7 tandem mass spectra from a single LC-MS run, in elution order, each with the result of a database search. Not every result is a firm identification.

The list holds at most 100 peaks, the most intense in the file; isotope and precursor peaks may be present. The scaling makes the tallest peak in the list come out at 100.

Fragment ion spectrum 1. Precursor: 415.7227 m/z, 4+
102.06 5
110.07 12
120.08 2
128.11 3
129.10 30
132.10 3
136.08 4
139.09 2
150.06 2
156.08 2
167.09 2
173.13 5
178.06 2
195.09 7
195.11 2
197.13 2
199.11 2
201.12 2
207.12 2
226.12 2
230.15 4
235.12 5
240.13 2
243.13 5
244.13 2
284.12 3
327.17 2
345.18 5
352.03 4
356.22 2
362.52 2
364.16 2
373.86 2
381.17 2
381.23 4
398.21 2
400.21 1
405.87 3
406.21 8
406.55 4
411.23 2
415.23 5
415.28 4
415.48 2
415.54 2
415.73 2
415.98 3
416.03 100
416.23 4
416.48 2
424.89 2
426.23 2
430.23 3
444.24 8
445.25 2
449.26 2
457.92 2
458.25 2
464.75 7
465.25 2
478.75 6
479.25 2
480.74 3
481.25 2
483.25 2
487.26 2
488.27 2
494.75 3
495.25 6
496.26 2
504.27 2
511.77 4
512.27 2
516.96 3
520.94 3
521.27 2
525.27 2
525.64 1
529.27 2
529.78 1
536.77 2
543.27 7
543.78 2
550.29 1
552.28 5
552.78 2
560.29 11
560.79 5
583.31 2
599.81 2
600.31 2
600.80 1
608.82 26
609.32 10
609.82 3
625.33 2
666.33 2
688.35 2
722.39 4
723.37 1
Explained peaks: 132.10 is y1, 398.21 is y3, 495.25 is y4, 511.77 is y8++, 560.29 is y9++, 373.86 is y9+++, 608.82 is y10++, 406.21 is y10+++, 666.33 is y11++, 487.26 is y12+++, 520.94 is y13+++, 201.12 is b2, 444.24 is b4, 583.31 is b10++, 243.13 is y2-H2O, 599.81 is y10-H2O++, 426.23 is b4-H2O, 173.13 is a2, 327.17 is internal-TKD-H2O, 345.18 is internal-TKD, 364.16 is internal-PHE, 625.33 is internal-PHRPH, 722.39 is internal-PPHRPH, 102.06 is immonium E, 110.07 is immonium H, 406.55 is y10+++ isotope, 445.25 is b4 isotope, 496.26 is y4 isotope, 512.27 is y8++ isotope, 521.27 is y13+++ isotope, 560.79 is y9++ isotope, 600.31 is y10-H2O++ isotope, 609.32 is y10++ isotope, 609.82 is y10++ 2nd isotope
Proposed peptides: {"VTKDPPHRPHPHEL": "98%"}

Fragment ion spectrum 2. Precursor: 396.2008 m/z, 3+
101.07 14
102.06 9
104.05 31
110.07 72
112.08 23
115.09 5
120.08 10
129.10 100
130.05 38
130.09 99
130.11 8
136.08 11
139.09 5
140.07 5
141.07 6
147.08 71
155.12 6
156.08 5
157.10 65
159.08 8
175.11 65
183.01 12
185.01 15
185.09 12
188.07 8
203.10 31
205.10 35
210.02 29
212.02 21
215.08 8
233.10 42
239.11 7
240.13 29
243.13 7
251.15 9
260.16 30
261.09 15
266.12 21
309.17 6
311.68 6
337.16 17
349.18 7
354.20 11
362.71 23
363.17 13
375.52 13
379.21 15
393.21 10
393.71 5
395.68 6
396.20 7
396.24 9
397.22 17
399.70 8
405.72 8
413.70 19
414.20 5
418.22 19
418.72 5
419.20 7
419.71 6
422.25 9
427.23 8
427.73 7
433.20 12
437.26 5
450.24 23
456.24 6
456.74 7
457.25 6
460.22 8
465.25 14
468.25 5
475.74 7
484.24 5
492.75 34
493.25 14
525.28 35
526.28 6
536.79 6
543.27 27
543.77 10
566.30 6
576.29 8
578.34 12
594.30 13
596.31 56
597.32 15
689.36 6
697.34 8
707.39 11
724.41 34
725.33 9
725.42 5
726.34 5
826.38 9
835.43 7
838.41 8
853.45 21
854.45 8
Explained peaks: no ion series assigned
Proposed peptides: no reliable match

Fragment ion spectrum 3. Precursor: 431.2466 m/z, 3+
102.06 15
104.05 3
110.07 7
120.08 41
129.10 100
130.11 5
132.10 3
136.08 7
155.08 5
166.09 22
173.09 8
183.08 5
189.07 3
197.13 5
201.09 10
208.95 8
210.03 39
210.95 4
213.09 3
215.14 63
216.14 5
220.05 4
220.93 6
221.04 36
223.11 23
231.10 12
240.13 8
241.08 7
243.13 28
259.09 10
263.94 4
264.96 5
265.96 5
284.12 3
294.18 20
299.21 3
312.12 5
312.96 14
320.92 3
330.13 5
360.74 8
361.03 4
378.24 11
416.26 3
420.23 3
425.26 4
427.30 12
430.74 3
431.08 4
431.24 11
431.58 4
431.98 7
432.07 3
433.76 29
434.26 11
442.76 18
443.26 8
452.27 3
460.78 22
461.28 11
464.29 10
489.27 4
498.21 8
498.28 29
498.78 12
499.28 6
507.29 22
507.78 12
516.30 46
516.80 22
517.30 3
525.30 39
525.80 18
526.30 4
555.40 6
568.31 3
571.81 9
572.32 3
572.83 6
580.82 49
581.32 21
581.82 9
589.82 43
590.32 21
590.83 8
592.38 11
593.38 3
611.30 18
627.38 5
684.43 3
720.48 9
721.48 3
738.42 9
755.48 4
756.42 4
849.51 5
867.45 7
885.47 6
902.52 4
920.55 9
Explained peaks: 166.09 is y1, 294.18 is y2, 464.29 is y4, 592.38 is y5, 720.48 is y6, 360.74 is y6++, 849.51 is y7, 425.26 is y7++, 920.55 is y8, 460.78 is y8++, 525.30 is y9++, 589.82 is y10++, 243.13 is b2, 885.47 is b8, 416.26 is y7-H2O++, 452.27 is y8-NH3++, 516.30 is y9-H2O++, 580.82 is y10-H2O++, 867.45 is b8-H2O, 215.14 is a2, 173.09 is internal-EA-CO, 183.08 is internal-EA-H2O, 201.09 is internal-EA, 231.10 is internal-EE-CO, 241.08 is internal-EE-H2O, 259.09 is internal-EE, 299.21 is internal-KGI, 312.12 is internal-EEA-H2O, 330.13 is internal-EEA, 427.30 is internal-KKGI, 443.26 is internal-EKKG, 102.06 is immonium E, 120.08 is immonium F, 216.14 is a2 isotope, 461.28 is y8++ isotope, 516.80 is y9-H2O++ isotope, 517.30 is y9-H2O++ 2nd isotope, 525.80 is y9++ isotope, 526.30 is y9++ 2nd isotope, 581.32 is y10-H2O++ isotope, 581.82 is y10-H2O++ 2nd isotope, 590.32 is y10++ isotope, 590.83 is y10++ 2nd isotope, 593.38 is y5 isotope
Proposed peptides: {"LEEAEKKGIKF": "99%"}

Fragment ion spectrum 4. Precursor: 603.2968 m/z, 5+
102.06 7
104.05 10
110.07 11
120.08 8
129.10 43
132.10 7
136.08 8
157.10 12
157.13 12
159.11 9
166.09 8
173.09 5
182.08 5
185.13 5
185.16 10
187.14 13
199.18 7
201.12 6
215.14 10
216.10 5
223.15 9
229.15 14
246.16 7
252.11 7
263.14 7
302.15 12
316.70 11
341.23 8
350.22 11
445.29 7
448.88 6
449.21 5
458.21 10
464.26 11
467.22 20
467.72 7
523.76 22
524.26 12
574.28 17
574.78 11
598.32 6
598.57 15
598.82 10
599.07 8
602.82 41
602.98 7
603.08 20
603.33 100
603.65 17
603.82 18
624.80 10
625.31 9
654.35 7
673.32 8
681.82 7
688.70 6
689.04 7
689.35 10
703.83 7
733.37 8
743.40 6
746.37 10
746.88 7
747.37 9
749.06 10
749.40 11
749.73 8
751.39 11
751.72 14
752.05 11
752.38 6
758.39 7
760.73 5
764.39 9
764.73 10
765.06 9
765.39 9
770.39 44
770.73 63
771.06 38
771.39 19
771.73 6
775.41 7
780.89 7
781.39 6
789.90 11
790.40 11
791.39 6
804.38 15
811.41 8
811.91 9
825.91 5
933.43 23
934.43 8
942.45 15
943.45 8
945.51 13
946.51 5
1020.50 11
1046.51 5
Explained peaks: no ion series assigned
Proposed peptides: unidentified

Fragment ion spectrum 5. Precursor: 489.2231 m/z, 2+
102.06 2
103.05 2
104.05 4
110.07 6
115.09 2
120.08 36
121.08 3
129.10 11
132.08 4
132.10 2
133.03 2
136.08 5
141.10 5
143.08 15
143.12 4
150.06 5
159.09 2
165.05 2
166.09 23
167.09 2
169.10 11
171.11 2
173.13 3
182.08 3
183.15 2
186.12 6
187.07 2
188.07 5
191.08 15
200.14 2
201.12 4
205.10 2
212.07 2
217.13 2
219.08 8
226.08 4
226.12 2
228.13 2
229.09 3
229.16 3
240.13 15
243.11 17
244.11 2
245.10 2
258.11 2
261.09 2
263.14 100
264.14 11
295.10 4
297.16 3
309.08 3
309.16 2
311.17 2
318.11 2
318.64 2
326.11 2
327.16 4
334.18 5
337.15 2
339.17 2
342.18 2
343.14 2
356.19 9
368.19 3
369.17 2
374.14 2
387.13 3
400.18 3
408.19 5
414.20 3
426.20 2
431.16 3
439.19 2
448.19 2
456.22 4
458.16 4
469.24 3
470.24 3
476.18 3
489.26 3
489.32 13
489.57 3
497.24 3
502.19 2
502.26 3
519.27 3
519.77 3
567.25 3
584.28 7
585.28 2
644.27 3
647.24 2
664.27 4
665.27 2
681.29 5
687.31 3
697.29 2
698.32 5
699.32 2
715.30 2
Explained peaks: 166.09 is y1, 263.14 is y2, 334.18 is y3, 502.26 is y5, 219.08 is b2, 476.18 is b5, 644.27 is b7, 387.13 is b4-H2O, 458.16 is b5-H2O, 697.29 is b8-H2O, 191.08 is a2, 448.19 is a5, 115.09 is internal-AA-CO, 141.10 is internal-AP-CO, 143.08 is internal-AA, 169.10 is internal-AP, 187.07 is internal-EG, 226.12 is internal-GAP, 240.13 is internal-APA, 258.11 is internal-EGA, 261.09 is internal-ME, 297.16 is internal-GAPA, 311.17 is internal-APAA, 318.11 is internal-MEG, 102.06 is immonium E, 104.05 is immonium M, 120.08 is immonium F, 121.08 is immonium F isotope, 167.09 is y1 isotope, 264.14 is y2 isotope
Proposed peptides: {"SMEGAPAAPF": "90%"}

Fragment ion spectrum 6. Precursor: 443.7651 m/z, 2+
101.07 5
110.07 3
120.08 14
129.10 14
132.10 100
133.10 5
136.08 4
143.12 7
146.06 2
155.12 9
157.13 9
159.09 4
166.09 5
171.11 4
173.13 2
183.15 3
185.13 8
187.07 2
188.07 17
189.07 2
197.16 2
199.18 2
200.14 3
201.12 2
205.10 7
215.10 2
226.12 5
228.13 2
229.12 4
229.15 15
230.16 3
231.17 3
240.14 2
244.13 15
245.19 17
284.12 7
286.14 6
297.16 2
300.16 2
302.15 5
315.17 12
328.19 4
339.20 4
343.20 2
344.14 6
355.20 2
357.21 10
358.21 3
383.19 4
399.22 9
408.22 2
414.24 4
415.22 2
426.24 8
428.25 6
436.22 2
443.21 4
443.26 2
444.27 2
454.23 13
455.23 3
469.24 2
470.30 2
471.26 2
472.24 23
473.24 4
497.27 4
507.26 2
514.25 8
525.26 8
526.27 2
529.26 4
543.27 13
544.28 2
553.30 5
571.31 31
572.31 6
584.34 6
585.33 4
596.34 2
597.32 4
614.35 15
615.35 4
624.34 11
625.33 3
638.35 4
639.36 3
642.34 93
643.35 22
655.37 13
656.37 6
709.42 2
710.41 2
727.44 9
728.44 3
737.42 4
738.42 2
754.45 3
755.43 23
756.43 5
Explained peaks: 132.10 is y1, 245.19 is y2, 244.13 is b2, 357.21 is b3, 472.24 is b4, 571.31 is b5, 642.34 is b6, 755.43 is b7, 226.12 is b2-H2O, 339.20 is b3-H2O, 454.23 is b4-H2O, 553.30 is b5-H2O, 624.34 is b6-H2O, 737.42 is b7-H2O, 614.35 is a6, 727.44 is a7, 143.12 is internal-VA-CO, 157.13 is internal-AI-CO, 171.11 is internal-VA, 185.13 is internal-AI, 201.12 is internal-DL-CO, 215.10 is internal-DV, 229.12 is internal-DL, 286.14 is internal-DVA, 328.19 is internal-LDV, 344.14 is internal-DLD, 399.22 is internal-LDVA, 443.21 is internal-DLDV, 133.10 is y1 isotope, 358.21 is b3 isotope, 473.24 is b4 isotope, 572.31 is b5 isotope, 615.35 is a6 isotope, 625.33 is b6-H2O isotope, 643.35 is b6 isotope, 728.44 is a7 isotope, 738.42 is b7-H2O isotope, 756.43 is b7 isotope
Proposed peptides: {"KDLDVAIL": "95%"}

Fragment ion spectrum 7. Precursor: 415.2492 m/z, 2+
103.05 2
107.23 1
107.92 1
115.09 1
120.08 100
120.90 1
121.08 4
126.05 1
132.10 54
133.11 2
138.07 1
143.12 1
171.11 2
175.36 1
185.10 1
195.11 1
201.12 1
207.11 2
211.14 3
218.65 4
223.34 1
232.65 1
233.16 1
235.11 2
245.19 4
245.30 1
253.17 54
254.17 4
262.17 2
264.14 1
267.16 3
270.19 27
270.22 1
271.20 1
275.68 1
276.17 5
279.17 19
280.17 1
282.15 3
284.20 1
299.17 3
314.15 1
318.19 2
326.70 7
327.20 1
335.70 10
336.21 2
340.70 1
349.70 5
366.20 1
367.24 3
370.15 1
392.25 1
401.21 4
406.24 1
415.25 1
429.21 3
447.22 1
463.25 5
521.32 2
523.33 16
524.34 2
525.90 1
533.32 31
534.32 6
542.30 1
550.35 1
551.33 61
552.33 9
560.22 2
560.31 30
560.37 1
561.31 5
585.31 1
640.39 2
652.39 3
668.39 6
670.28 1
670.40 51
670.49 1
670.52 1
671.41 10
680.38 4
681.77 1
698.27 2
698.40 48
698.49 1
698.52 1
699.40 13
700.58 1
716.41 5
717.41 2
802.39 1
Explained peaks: 132.10 is y1, 279.17 is y2, 463.25 is y4, 560.31 is y5, 716.41 is y6, 270.19 is b2, 367.24 is b3, 232.65 is b4++, 551.33 is b5, 276.17 is b5++, 698.40 is b6, 349.70 is b6++, 542.30 is y5-H2O, 253.17 is b2-NH3, 533.32 is b5-H2O, 267.16 is b5-H2O++, 680.38 is b6-H2O, 340.70 is b6-H2O++, 523.33 is a5, 670.40 is a6, 406.24 is precursor-H2O++, 415.25 is precursor++, 195.11 is internal-PP, 207.11 is internal-SF-CO, 235.11 is internal-SF, 264.14 is internal-PPS-H2O, 282.15 is internal-PPS, 429.21 is internal-PPSF, 120.08 is immonium F, 121.08 is immonium F isotope, 133.11 is y1 isotope, 254.17 is b2-NH3 isotope, 271.20 is b2 isotope, 280.17 is y2 isotope, 524.34 is a5 isotope, 534.32 is b5-H2O isotope, 552.33 is b5 isotope, 561.31 is y5 isotope, 671.41 is a6 isotope, 699.40 is b6 isotope, 717.41 is y6 isotope
Proposed peptides: {"LRPPSFL": "95%"}

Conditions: Species: Homo sapiens. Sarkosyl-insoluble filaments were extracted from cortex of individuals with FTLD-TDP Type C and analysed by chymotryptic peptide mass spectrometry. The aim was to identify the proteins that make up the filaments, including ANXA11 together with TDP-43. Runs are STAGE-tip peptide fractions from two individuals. Sample details: material: prefrontal cortex, sarkosyl-insoluble filament extract; clinical group: FTLD-TDP type C; extract: sarkosyl-insoluble, chymotrypsin digest; fraction: 2. Cleaved with chymotrypsin. Spectra were acquired by HCD fragmentation; the instrument was Q Exactive Plus.